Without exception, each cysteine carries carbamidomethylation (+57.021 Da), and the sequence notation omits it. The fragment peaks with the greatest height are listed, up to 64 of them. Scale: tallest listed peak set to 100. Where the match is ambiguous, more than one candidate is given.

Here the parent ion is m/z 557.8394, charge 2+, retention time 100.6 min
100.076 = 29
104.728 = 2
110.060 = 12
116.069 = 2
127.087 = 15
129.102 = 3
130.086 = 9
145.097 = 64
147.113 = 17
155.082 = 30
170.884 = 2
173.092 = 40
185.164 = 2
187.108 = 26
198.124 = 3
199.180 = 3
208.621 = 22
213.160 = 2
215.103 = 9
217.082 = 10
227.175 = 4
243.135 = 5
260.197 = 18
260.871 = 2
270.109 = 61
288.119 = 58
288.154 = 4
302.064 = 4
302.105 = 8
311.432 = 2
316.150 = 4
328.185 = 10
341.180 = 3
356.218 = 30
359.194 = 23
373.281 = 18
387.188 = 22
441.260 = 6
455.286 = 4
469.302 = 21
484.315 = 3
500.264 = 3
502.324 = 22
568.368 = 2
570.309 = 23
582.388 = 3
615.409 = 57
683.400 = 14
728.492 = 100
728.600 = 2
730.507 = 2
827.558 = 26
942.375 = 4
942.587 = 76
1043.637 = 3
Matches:
1. ATDVILEIIK (99%)
Modified residues: none; Chemical formula: C51H91N11O16; Calculated monoisotopic mass: 1113.6645 Da; Mass error: -0.2 ppm; Intensity explained: 82%; Bond coverage: 9 of 9; Protein: Peptidase T (pepT, A0A3Q8CYM1); Protein's organism: Liquorilactobacillus hordei; Neutral mass: 1113.664 Da
Marked peaks: {"147.113": "y1", "260.197": "y2", "373.281": "y3", "502.324": "y4", "615.409": "y5", "728.492": "y6", "827.558": "y7", "942.587": "y8", "1043.637": "y9", "173.092": "b2", "288.119": "b3", "387.188": "b4", "129.102": "y1-H2O", "130.086": "y1-NH3", "484.315": "y4-H2O", "155.082": "b2-H2O", "270.109": "b3-H2O", "145.097": "a2", "359.194": "a4", "185.164": "internal VI-CO", "187.108": "internal DV-CO", "199.180": "internal IL-CO", "213.160": "internal VI", "215.103": "internal DV", "217.082": "internal TD", "227.175": "internal IL", "243.135": "internal LE", "316.150": "internal TDV", "328.185": "internal DVI", "356.218": "internal ILE", "455.286": "internal VILE", "469.302": "internal ILEI"}

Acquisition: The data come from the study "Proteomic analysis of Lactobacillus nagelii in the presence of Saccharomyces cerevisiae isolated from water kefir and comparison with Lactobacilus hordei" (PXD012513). Experimental condition: organism: Liquorilactobacillus hordei; strain: TMW 1.1822; material: whole culture cells; treatment: none (single culture); time: 10 hour; medium: water kefir medium. Protease: trypsin. Note that the data were acquired on Q Exactive HF with HCD fragmentation.